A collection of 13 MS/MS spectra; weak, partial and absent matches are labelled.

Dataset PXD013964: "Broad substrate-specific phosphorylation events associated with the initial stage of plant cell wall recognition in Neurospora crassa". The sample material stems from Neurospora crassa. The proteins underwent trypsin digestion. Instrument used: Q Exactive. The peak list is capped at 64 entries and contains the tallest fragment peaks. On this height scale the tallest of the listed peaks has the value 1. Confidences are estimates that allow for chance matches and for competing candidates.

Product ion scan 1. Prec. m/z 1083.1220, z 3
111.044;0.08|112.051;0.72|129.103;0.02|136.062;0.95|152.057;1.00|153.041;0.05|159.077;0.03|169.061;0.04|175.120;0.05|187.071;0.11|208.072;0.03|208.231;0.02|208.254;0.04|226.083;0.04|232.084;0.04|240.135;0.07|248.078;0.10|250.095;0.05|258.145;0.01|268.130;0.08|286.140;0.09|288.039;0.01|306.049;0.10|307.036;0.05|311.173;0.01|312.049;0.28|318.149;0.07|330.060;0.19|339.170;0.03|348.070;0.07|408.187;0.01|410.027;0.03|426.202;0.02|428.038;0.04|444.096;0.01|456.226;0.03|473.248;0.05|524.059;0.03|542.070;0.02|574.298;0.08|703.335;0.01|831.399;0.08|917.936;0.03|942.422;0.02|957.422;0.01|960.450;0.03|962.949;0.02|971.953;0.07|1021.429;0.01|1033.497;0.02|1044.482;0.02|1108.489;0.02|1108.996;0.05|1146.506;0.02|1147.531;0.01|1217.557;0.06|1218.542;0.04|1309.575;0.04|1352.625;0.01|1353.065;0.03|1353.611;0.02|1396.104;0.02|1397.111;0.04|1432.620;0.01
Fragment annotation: 175.120 y1 +R, 473.248 y4 +PNS, 574.298 y5 +T, 703.335 y6 +E, 831.399 y8 +GA, 960.450 y9 +E, 1146.506 y11 +GE, 1217.557 y12 +A, 187.071 b2 +EG, 286.140 b3 +V, 456.226 y4-17, 942.422 y9-18, 971.953 y19-98^2+, 1108.489 y22-98^2+, 1396.104 y28-98^2+, 169.061 b2-18, 268.130 b3-18, 339.170 b4-18, 426.202 b5-18, 159.077 a2, 258.145 a3, 1108.996 y22-98^2+ isotope
Leading candidate: EGVASSGSQETGDAGRKS(+79.97)EDAGEEGAETPNSR at M+2 [85%] or none of these [15%]
Mods: phosphorylation on S18 | Chemical formula: C122H198N41O61P | Matched intensity: 18% | Bonds covered: 10 of 31 | Protein match: Probable exocyst complex component sec8 (sec8, Q9HE88) | Precursor neutral mass: 3246.344 Da (M+2 peak) | Residues whose order the peaks leave open: E1-G2, A4-D20, G22-E23, G25-A26, P29-S31

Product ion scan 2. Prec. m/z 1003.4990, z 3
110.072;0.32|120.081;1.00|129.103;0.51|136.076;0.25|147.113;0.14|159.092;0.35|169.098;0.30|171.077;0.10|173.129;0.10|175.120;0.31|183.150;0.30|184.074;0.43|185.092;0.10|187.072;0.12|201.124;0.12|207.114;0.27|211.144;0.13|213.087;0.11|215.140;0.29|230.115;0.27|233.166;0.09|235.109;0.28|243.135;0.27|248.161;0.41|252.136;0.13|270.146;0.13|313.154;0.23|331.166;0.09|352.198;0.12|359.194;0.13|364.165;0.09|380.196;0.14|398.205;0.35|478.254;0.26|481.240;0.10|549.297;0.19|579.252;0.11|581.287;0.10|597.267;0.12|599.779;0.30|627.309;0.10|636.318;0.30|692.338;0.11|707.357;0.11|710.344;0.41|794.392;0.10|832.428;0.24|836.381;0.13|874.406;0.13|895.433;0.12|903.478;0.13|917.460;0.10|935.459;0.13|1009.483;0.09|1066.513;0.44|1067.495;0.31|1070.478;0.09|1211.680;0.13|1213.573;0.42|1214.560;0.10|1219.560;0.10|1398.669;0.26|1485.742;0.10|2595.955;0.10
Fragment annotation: 147.113 y1 +K, 248.161 y2 +T, 478.254 y4 +TE, 549.297 y5 +A, 636.318 y6 +S, 707.357 y7 +A, 794.392 y8 +S, 895.433 y9 +T, 1009.483 y10 +N, 1066.513 y11 +G, 1213.573 y12 +F, 235.109 b2 +SF, 597.267 b6, 129.103 y1-18, 359.194 y3-18, 364.165 b3-18, 579.252 b6-18, 935.459 b10-18, 207.114 a2, 230.115 internal ASA, 252.136 internal PAT-18, 270.146 internal PAT, 398.205 internal PATQ, 627.309 internal PATQTQ, 120.081 imm F
Leading candidate: SFFGGTSIGVPATQTQTLFGNTSASATETK at M+2 [85%] or none of these [15%]
Mods: none | Chemical formula: C131H204N34O47 | Matched intensity: 46% | Bonds covered: 13 of 29 | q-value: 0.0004 | Protein match: RanBD1 domain-containing protein (NCU06644, Q1K6W4) | Precursor neutral mass: 3007.475 Da (M+2 peak) | Residues whose order the peaks leave open: S1-F2, F3-T6, S7-L18, T27-E28

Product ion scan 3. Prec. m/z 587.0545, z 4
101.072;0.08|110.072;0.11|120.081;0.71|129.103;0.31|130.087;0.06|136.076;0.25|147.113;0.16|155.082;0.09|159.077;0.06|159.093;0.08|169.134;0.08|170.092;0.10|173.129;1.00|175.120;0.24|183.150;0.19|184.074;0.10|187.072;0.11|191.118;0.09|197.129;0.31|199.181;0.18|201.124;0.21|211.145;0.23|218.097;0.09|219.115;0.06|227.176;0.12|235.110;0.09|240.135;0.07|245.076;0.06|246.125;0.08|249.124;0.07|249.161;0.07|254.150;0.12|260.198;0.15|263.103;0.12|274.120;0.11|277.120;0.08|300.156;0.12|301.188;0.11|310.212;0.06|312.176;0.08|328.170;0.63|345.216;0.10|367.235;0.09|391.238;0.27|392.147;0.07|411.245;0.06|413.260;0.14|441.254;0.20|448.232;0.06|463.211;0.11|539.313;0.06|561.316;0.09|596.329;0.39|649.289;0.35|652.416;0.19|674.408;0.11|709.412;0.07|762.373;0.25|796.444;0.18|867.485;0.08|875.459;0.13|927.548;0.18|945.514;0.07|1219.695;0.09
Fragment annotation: 175.120 y1 +R, 312.176 y2 +H, 411.245 y3 +V, 539.313 y4 +Q, 596.329 y5 +G, 709.412 y6 +I, 796.444 y7 +S, 867.485 y8 +A, 1219.695 y12, 674.408 y13^2+ +K, 201.124 b2 +SL, 173.129 a2, 392.147 internal FDE, 101.072 imm Q, 110.072 imm H, 120.081 imm F
Leading candidate: SLFDEFEEKPIAAASIGQVHR at M+1 [99%]
Mods: none | Chemical formula: C105H162N28O33 | Matched intensity: 34% | Bonds covered: 11 of 20 | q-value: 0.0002 | Protein match: ABC1 protein (stk-25, Q1K7F2) | Precursor neutral mass: 2344.189 Da (M+1 peak) | Residues whose order the peaks leave open: S1-L2, F3-E8, P10-A13

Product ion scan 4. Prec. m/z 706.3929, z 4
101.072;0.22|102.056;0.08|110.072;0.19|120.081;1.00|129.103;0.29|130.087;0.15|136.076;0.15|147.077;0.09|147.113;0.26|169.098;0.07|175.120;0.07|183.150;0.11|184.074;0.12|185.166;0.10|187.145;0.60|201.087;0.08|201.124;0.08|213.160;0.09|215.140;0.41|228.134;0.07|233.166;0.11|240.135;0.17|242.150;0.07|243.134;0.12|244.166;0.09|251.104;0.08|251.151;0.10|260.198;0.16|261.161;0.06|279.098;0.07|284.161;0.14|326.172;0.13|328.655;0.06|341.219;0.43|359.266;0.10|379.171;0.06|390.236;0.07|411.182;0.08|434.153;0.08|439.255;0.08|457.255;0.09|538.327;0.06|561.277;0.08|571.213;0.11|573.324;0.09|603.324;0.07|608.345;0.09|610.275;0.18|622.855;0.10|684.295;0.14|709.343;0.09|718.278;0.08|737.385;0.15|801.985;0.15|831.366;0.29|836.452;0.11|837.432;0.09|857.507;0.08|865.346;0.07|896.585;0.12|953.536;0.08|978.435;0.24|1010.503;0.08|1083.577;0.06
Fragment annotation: 147.113 y1 +K, 260.198 y2 +L, 359.266 y3 +V, 896.585 y8, 801.985 y15^2+, 251.151 b2 +IH, 411.182 b3 +C(+57.02), 571.213 b4 +C(+57.02), 684.295 b5 +L, 831.366 b6 +F, 978.435 b7 +F, 129.103 y1-18, 130.087 y1-17, 857.507 y16-17^2+, 326.172 internal PID, 379.171 internal PSGH, 434.153 internal C(+57.02)C(+57.02)L, 439.255 internal PIDI, 538.327 internal PIDIV, 101.072 imm Q, 110.072 imm H, 120.081 imm F
Leading candidate: IHC(+57.02)C(+57.02)LFFIQPSGHSLKPIDIVVLK at M+1 [90%]
Mods: carbamidomethylation on C3 and carbamidomethylation on C4 | Chemical formula: C131H209N33O32S2 | Matched intensity: 45% | Bonds covered: 11 of 23 | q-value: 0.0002 | Protein match: Cell division control protein 10 (NCU03515, Q1K4P2) | Precursor neutral mass: 2821.542 Da (M+1 peak) | Residues whose order the peaks leave open: I1-H2, I8-Q9, P10-K16, P17-V21

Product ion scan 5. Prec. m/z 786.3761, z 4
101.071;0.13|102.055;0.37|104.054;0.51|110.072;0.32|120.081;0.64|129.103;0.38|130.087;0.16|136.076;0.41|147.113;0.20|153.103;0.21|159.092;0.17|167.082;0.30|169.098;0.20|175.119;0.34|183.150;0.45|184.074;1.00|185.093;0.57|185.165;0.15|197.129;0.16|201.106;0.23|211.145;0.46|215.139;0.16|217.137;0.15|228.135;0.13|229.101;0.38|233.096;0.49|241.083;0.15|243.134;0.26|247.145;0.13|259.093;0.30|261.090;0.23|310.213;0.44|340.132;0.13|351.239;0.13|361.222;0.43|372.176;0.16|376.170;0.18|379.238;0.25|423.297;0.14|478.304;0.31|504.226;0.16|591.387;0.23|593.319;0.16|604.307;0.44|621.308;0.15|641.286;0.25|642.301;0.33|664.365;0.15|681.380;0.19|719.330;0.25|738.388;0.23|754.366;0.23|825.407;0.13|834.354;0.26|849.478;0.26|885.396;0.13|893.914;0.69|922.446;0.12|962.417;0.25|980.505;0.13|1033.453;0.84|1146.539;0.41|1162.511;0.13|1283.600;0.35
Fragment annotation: 175.119 y1 +R, 361.222 y3 +SV, 604.307 y5 +QD, 719.330 y6 +D, 834.354 y7 +D, 962.417 y8 +Q, 1033.453 y9 +A, 1146.539 y10 +L, 1283.600 y11 +H, 642.301 y11^2+, 893.914 y15^2+, 261.090 b2 +EM, 738.388 b7, 980.505 b9 +IE, 885.396 y15-17^2+, 340.132 b3-18, 621.308 b6-18, 102.055 a1, 233.096 a2, 169.098 internal PA, 183.150 internal PI-28, 201.106 internal MP-28, 211.145 internal PI, 215.139 internal IE-28, 229.101 internal MP, 241.083 internal EE-18, 243.134 internal IE, 259.093 internal EE, 310.213 internal PIV, 372.176 internal IEE, 376.170 internal PMF, 423.297 internal PIVI, 478.304 internal PAPIV, 504.226 internal PMFQ, 591.387 internal PAPIVI, 641.286 internal PMFQH, 681.380 internal PIVIEE, 754.366 internal PMFQHL, 101.071 imm Q, 104.054 imm M, 110.072 imm H, 120.081 imm F
Leading candidate: EMPAPIVIEEMIPMFQHLAQDDQDSVR at M+3 [99%]
Mods: none | Chemical formula: C136H215N35O44S3 | Matched intensity: 70% | Bonds covered: 13 of 26 | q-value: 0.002 | Protein match: Protein phosphatase PP2A regulatory subunit A (NCU00488, A7UVV2) | Precursor neutral mass: 3141.475 Da (M+3 peak) | Residues whose order the peaks leave open: E1-M2, P3-V7, I8-E9, E10-I12, P13-Q16, Q23-D24, S25-V26

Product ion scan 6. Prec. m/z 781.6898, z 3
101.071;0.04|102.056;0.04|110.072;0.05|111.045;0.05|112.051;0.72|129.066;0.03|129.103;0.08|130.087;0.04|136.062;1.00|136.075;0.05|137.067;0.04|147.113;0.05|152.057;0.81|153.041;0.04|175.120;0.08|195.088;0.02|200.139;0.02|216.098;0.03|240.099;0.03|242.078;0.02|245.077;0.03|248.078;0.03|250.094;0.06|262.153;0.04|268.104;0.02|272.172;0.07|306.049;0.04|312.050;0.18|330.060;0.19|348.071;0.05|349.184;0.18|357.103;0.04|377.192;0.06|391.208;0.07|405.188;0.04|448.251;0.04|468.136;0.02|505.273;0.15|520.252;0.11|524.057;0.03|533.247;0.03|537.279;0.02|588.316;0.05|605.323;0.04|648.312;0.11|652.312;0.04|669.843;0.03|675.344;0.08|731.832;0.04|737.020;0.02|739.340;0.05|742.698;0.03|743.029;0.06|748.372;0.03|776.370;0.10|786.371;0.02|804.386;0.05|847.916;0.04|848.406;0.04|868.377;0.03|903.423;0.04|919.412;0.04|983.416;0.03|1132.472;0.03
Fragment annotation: 147.113 y1 +K, 868.377 y17^2+, 129.103 y1-18, 130.087 y1-17, 605.323 y13-98^2+, 669.843 y14-98^2+, 847.916 y18-98^2+, 405.188 b4-17, 533.247 b5-17, 101.071 a1, 200.139 a2, 102.056 imm E, 110.072 imm H
Leading candidate: QVGHQGPSDEPQRPGSS(+79.97)VSGGAK at M+1 [20%] or QVGHQGPSDEPQRPGSSVS(+79.97)GGAK at M+1 [20%] or QVGHQGPSDEPQRPGS(+79.97)SVSGGAK at M+1 [15%] or none of these [45%]
Precursor neutral mass: 2342.048 Da (M+1 peak)

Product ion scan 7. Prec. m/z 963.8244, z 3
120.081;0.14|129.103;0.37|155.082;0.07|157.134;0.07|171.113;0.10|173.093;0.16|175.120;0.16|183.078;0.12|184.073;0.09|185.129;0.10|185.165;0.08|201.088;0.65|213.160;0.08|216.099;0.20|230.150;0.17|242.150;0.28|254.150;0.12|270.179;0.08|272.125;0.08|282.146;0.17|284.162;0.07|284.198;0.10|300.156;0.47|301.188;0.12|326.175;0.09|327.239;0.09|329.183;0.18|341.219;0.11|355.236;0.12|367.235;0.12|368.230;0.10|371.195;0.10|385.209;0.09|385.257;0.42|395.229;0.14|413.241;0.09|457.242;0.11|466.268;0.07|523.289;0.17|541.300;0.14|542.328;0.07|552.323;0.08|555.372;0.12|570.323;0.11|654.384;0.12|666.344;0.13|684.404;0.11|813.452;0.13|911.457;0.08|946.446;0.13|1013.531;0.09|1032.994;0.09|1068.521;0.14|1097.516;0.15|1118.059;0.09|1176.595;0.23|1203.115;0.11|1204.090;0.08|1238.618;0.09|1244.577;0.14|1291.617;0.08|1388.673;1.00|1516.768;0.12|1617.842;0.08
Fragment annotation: 175.120 y1 +R, 385.257 y3 +PL, 684.404 y6 +EAV, 813.452 y7 +E, 1013.531 y9 +AE, 1176.595 y10 +Y, 1291.617 y11 +D, 1388.673 y12 +P, 1516.768 y13 +K, 911.457 y16^2+ +GFT, 1032.994 y19^2+ +GAD, 1068.521 y20^2+ +A, 1118.059 y21^2+ +V, 1203.115 y23^2+ +GL, 1238.618 y24^2+ +A, 201.088 b2 +EA, 300.156 b3 +V, 413.241 b4 +L, 541.300 b6 +AG, 654.384 b7 +L, 368.230 y3-17, 183.078 b2-18, 282.146 b3-18, 395.229 b4-18, 466.268 b5-18, 523.289 b6-18, 173.093 a2, 157.134 internal LA-28, 171.113 internal AV, 185.129 internal LA, 185.165 internal VL-28, 213.160 internal VL, 230.150 internal TK, 242.150 internal LAG, 284.198 internal AVL, 341.219 internal VLAG, 355.236 internal AVLA, 120.081 imm F
Leading candidate: EAVLAGLVAGADGFTKPDYAEEEAVPLR at M+1 [99%]
Mods: none | Chemical formula: C129H202N32O43 | Matched intensity: 69% | Bonds covered: 18 of 27 | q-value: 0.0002 | Protein match: Fe-S cluster assembly protein dre2 (dre2, Q871G3) | Precursor neutral mass: 2888.451 Da (M+1 peak) | Residues whose order the peaks leave open: E1-A2, G10-D12, G13-T15, A20-E21, E23-V25, P26-L27

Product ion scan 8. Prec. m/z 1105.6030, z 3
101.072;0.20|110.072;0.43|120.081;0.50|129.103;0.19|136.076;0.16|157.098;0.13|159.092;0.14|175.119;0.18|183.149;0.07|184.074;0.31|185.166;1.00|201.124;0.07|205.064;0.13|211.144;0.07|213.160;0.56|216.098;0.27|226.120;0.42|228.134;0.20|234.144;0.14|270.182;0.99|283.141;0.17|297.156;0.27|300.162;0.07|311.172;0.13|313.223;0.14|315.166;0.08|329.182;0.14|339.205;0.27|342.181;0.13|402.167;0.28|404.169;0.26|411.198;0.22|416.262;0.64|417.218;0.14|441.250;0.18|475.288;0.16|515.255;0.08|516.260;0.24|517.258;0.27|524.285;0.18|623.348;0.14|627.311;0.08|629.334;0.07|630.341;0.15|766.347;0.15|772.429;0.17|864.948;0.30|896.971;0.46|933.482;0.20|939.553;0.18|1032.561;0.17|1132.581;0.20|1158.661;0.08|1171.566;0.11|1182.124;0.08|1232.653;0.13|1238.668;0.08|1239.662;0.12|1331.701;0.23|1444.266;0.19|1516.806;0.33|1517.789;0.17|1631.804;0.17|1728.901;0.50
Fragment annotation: 175.119 y1 +R, 416.262 y4 +GLA, 772.429 y7 +LQD, 1232.653 y11, 1516.806 y14 +GNI, 1728.901 y16 +PN(+0.98), 864.948 y16^2+, 933.482 y17^2+ +H, 1182.124 y22^2+, 1238.668 y23^2+ +L, 213.160 b2 +IV, 270.182 b3 +G, 1032.561 b21-18^2+, 185.166 a2, 129.103 internal VG-28, 157.098 internal VG, 216.098 internal GAS, 226.120 internal PQ, 228.134 internal NI, 283.141 internal PQG, 315.166 internal VGAS, 411.198 internal PQGQ, 524.285 internal PQGQL, 623.348 internal PQGQLV, 101.072 imm Q, 110.072 imm H, 120.081 imm F
Leading candidate: IVGASPQGQLVATILHPN(+0.98)GNIAEFLLQDGLAR at M+1 [40%] or IVGASPQGQLVATILHPNGN(+0.98)IAEFLLQDGLAR at M+1 [5%] or none of these [55%]
Precursor neutral mass: 3313.787 Da (M+1 peak)

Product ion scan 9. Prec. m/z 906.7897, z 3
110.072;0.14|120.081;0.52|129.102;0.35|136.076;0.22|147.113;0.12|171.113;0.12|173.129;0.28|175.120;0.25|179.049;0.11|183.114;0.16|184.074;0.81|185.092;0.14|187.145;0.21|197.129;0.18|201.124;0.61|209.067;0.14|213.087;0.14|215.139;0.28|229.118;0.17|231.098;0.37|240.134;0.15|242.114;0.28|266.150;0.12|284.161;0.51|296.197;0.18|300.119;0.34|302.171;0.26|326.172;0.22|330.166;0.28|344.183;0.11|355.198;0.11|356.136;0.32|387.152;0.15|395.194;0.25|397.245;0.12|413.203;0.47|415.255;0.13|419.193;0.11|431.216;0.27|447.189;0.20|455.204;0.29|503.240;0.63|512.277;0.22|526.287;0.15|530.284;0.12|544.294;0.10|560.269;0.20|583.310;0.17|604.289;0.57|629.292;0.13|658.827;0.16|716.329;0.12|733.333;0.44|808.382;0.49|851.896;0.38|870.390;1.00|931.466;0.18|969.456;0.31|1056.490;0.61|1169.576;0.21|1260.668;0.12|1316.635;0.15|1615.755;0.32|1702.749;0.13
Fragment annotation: 175.120 y1 +R, 503.240 y4 +PC(+57.02)A, 604.289 y5 +T, 733.333 y6 +E, 870.390 y7 +H, 969.456 y8 +V, 1056.490 y9 +S, 1169.576 y10 +L, 1316.635 y11 +F, 658.827 y11^2+, 716.329 y12^2+ +D, 1615.755 y14 +PS, 808.382 y14^2+, 851.896 y15^2+ +S, 201.124 b2 +IS, 415.255 b4 +LT, 544.294 b5 +E, 183.114 b2-18, 296.197 b3-18, 397.245 b4-18, 526.287 b5-18, 173.129 a2, 171.113 internal VA, 185.092 internal SP, 187.145 internal LT-28, 197.129 internal LT-18, 213.087 internal TE-18, 215.139 internal LT, 229.118 internal EV, 231.098 internal TE, 284.161 internal SLT-18, 300.119 internal PSD, 302.171 internal SLT, 326.172 internal LTE-18, 330.166 internal TEV, 344.183 internal LTE, 387.152 internal SPSD, 431.216 internal SLTE, 447.189 internal PSDF, 560.269 internal PSDFL, 110.072 imm H, 120.081 imm F
Leading candidate: ISLTEVASTISPSDFLSVHETPC(+57.02)AR at M+1 [99%]
Mods: carbamidomethylation on C23 | Chemical formula: C117H189N31O41S | Matched intensity: 71% | Bonds covered: 15 of 24 | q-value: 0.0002 | Protein match: Cytochrome c oxidase assembly protein COX20, mitochondrial (NCU04549, Q7RWE2) | Precursor neutral mass: 2717.347 Da (M+1 peak) | Residues whose order the peaks leave open: I1-S2, L3-T4, V6-I10, P12-S13, P22-A24

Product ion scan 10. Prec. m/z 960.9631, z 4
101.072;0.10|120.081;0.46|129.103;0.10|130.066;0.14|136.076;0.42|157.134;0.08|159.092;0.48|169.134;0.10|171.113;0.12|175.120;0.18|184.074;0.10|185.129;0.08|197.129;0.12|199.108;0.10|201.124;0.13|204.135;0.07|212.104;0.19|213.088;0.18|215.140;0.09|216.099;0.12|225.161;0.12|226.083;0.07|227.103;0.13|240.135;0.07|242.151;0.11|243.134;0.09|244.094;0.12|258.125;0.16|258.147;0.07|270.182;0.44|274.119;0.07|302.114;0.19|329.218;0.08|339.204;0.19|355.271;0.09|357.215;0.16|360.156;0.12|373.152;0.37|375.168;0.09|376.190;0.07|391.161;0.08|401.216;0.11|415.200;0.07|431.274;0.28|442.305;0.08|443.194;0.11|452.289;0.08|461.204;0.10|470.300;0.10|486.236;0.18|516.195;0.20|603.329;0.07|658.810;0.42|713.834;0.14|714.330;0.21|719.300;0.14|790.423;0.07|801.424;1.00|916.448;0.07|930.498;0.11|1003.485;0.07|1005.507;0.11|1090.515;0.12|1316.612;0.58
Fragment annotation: 175.120 y1 +R, 431.274 y3 +QK, 603.329 y5 +GD, 801.424 y7 +PT, 401.216 y7^2+, 916.448 y8 +D, 1003.485 y9 +S, 1090.515 y10 +S, 1316.612 y12 +PE, 658.810 y12^2+, 171.113 b2 +LG, 270.182 b3 +V, 470.300 b5 +LS, 930.498 b9, 713.834 y13-18^2+, 714.330 y13-17^2+, 452.289 b5-18, 442.305 a5, 157.134 internal AL-28, 185.129 internal AL, 199.108 internal TP, 201.124 internal LS, 212.104 internal PN, 213.088 internal PD, 216.099 internal TN, 226.083 internal NE-18, 227.103 internal PE, 242.151 internal LQ, 244.094 internal NE, 258.125 internal WA, 274.119 internal DW-28, 302.114 internal DW, 339.204 internal LQP, 357.215 internal GVLS, 360.156 internal PDF, 373.152 internal DWA, 375.168 internal PNY, 376.190 internal FLD, 391.161 internal NEF, 415.200 internal LDW, 461.204 internal PDFT, 486.236 internal LDWA, 516.195 internal PESSD, 719.300 internal PNYTNE, 101.072 imm Q, 120.081 imm F, 136.076 imm Y, 159.092 imm W
Leading candidate: LGVLSPDFTPNYTNEFLDWALQPESSDPTGDQKR at M+3 [65%] or LGVLSPDFTPN(+0.98)YTNEFLDWALQPESSDPTGDQKR at M+2 [10%] or LGVLSPDFTPNYTN(+0.98)EFLDWALQPESSDPTGDQKR at M+2 [10%] or none of these [15%]
Protein match: 4-amino-5-hydroxymethyl-2-methylpyrimidine phosphate synthase (nmt-1, A7UXC1) | Precursor neutral mass: 3839.823 Da (M+3 peak)

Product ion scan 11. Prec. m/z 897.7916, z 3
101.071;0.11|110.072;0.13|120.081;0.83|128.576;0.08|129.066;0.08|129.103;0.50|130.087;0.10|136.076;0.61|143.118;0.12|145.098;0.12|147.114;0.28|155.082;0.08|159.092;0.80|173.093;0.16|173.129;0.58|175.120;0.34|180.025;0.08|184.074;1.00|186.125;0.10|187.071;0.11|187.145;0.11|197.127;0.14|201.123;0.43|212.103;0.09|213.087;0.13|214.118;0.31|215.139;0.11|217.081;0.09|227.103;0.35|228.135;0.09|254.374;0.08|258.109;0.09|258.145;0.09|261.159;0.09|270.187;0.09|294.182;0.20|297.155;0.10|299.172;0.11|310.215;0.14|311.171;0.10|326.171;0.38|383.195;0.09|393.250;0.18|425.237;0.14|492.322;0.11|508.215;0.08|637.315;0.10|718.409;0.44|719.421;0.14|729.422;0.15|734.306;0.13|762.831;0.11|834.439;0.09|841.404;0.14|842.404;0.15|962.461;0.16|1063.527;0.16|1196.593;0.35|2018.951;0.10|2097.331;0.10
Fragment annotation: 147.114 y1 +K, 294.182 y2 +F, 393.250 y3 +V, 197.127 y3^2+, 492.322 y4 +V, 718.409 y6 +PE, 1063.527 y9 +TED, 173.093 b2 +TA, 129.103 y1-18, 130.087 y1-17, 155.082 b2-18, 145.098 a2, 258.109 internal AEG, 258.145 internal ASV, 326.171 internal PEV, 425.237 internal PEVV, 120.081 imm F, 136.076 imm Y
Leading candidate: TAEGLYYFLASVVNVTEDPEVVFK at M+1 [85%] or TAEGLYYFLASVVN(+0.98)VTEDPEVVFK [5%]
Mods: none | Chemical formula: C126H188N26O39 | Matched intensity: 37% | Bonds covered: 7 of 23 | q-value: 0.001 | Protein match: Clathrin heavy chain (NCU02510, Q7SHV2) | Precursor neutral mass: 2690.353 Da (M+1 peak) | Residues whose order the peaks leave open: T1-A2, E3-V15, T16-D18, P19-E20

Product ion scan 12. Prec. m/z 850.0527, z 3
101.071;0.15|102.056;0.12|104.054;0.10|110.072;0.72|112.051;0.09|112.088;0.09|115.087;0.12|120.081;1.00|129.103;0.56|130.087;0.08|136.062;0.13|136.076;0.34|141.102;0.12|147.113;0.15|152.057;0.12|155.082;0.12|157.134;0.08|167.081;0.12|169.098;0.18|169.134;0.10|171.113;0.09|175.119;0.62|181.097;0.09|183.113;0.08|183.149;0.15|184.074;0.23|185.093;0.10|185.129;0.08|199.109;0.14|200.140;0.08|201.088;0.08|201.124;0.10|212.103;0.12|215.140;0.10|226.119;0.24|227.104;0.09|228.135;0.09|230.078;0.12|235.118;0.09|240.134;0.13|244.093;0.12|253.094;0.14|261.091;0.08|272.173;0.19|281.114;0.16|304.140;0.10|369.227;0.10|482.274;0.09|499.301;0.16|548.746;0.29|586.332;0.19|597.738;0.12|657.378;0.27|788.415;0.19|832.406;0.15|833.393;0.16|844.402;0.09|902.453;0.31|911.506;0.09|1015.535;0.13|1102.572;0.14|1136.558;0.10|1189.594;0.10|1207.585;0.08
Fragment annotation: 175.119 y1 +R, 499.301 y4 +PQV, 586.332 y5 +S, 657.378 y6 +A, 788.415 y7 +M, 902.453 y8 +N, 1015.535 y9 +L, 1102.572 y10 +S, 1189.594 y11 +S, 482.274 y4-17, 597.738 b11-17^2+, 101.071 a1, 104.054 imm M, 110.072 imm H, 112.088 imm R-17, 120.081 imm F
Leading candidate: QGS(+79.97)PHSATLHDFSSLNMASPQVR at M+1 [55%] or QGSPHS(+79.97)ATLHDFSSLNMASPQVR at M+1 [20%] or QGSPHSAT(+79.97)LHDFSSLNMASPQVR at M+1 [10%] or none of these [15%]
Protein match: C2H2 transcription factor (rpn-4, Q1K4S1) | Precursor neutral mass: 2547.136 Da (M+1 peak)

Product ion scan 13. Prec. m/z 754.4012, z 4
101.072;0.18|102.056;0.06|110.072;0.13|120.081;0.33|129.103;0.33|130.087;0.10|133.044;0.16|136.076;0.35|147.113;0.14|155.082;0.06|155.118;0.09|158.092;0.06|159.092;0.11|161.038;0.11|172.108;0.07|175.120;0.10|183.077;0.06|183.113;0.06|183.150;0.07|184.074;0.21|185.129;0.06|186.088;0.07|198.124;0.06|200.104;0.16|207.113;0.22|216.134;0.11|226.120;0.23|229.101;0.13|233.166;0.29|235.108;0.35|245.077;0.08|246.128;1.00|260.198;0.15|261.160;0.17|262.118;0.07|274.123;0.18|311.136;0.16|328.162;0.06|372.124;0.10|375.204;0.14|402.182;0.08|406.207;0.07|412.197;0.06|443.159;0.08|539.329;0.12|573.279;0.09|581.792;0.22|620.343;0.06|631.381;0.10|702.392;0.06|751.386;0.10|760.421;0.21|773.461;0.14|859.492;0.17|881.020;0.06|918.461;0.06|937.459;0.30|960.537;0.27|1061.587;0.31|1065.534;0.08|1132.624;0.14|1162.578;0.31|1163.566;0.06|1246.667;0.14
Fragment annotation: 147.113 y1 +K, 260.198 y2 +L, 773.461 y13^2+, 881.020 y15^2+ +SK, 274.123 b2 +C(+57.02)I, 402.182 b3 +Q, 918.461 b23^3+, 129.103 y1-18, 130.087 y1-17, 1132.624 y19-17^2+, 133.044 a1, 246.128 a2, 328.162 internal QAQ, 101.072 imm Q, 102.056 imm E, 110.072 imm H, 136.076 imm Y
Leading candidate: C(+57.02)IQAQMDEYLSKPLQQNHLIQTILK at M+2 [90%]
Mods: carbamidomethylation on C1 | Chemical formula: C132H218N36O40S2 | Matched intensity: 34% | Bonds covered: 6 of 24 | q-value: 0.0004 | Protein match: histidine kinase (os-1, Q1K908) | Precursor neutral mass: 3013.576 Da (M+2 peak) | Residues whose order the peaks leave open: C1-I2, A4-L10, S11-K12, P13-I23